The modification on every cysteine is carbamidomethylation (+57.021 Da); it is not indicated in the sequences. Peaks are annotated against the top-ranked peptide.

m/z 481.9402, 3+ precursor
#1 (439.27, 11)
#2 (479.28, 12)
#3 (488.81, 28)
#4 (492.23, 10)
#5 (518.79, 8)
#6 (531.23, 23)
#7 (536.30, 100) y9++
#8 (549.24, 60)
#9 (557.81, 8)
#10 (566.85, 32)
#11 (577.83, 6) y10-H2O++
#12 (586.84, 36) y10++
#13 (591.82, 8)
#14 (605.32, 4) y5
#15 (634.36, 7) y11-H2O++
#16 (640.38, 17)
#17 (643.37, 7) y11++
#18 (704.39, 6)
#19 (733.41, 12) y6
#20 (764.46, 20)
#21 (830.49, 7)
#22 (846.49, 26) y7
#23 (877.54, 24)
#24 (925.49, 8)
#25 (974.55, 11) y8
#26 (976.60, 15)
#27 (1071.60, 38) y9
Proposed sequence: SALTPQLKDTLEK
Assignment confidence: 99%
Mods: none
Calculated monoisotopic mass: 1442.7981 Da
Error: +0.5 ppm
Matched intensity: 45%
Cleavage: one end was not made by the enzyme
Stretches of unproven order: S1-A2, D9-K13

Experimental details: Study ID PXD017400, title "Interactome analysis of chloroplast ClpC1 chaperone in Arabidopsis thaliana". The sample was prepared from Arabidopsis thaliana. Sample conditions: material: rosette leaf, StrepTactin affinity eluate. The proteins were cleaved with trypsin. The mass spectrometer was Q Exactive.